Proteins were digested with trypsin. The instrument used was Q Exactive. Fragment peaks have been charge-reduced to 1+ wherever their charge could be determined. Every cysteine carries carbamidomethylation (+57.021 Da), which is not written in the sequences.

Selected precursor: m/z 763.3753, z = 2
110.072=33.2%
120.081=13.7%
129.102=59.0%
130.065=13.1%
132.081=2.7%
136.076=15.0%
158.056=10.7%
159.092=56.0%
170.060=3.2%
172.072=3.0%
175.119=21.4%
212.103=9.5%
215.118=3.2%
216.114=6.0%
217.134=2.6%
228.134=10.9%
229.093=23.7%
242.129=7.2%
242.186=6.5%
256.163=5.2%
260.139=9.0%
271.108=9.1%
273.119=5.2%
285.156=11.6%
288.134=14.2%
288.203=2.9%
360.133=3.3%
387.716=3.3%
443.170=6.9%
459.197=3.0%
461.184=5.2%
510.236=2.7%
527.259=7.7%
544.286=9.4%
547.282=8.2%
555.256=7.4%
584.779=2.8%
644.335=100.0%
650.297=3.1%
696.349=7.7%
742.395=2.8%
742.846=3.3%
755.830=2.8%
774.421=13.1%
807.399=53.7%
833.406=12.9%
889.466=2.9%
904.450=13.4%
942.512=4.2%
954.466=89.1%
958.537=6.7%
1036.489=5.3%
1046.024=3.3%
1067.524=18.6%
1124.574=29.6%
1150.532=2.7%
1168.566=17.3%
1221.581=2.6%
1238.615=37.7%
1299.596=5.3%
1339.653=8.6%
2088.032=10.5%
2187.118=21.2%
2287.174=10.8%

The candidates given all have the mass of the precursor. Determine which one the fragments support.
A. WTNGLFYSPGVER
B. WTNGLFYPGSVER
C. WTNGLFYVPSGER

B = WTNGLFYPGSVER.

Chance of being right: 0.99
Peak identities: imm F 120.08; imm Y 136.08; imm W 159.09; internal NG 172.07; y1 175.12; a2 260.14; internal TNG 273.12; internal NGL 285.16; b2 288.13; b4 459.20; y5 547.28; b5-NH3 555.26; y6 644.34; y7 807.40; y8 954.47; b9 1036.49; y10 1124.57; y11-NH3 1221.58; y11 1238.62; y12 1339.65